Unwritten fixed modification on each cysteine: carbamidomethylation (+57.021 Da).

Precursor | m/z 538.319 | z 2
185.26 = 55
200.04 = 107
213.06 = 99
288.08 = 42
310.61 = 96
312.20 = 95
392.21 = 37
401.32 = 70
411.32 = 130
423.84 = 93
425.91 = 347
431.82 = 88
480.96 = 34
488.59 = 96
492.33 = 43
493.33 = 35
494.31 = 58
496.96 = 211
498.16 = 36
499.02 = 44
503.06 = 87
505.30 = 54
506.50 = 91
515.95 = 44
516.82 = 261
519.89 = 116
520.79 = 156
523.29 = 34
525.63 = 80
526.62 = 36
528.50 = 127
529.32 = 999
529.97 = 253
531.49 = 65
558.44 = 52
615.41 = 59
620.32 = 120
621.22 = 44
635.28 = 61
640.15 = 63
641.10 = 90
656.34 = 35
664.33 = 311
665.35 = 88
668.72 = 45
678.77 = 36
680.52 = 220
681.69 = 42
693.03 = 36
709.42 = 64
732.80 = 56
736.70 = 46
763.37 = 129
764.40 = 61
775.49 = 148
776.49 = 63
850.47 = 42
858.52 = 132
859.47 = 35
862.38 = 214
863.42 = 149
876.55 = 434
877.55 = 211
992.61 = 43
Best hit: AKTCTIILR
Confidence: 0.99
Other candidates: none found
Mods: only the fixed ones
Intensity explained: 32%
Bonds covered: 6 of 8
Protein: T-complex protein 1 subunit eta (Cct7, P80313)
Protein positions: 367-375
Measured neutral mass: 1074.623 Da
Residues the ladder does not order: T5-I6, L8-R9
Assigned peaks:
288.08,y2
401.32,y3
615.41,y5
775.49,y6
876.55,y7
503.06,y8++
200.04,b2
858.52,y7-H2O
529.32,precursor-H2O++
776.49,y6 isotope
877.55,y7 isotope

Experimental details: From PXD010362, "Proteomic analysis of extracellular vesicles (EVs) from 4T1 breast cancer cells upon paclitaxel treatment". The analysed material came from Mus musculus. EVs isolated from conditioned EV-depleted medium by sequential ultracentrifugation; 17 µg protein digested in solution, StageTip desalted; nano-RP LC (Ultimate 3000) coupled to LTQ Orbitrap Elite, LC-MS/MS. Recorded for this sample: strain: 4T1; material: extracellular vesicles; treatment: vehicle (cremophor); time: 72 h; medium: EV-depleted medium with 5% FBS. Spectra from LTQ Orbitrap Elite. Expect fragment mass errors of up to 0.5 m/z.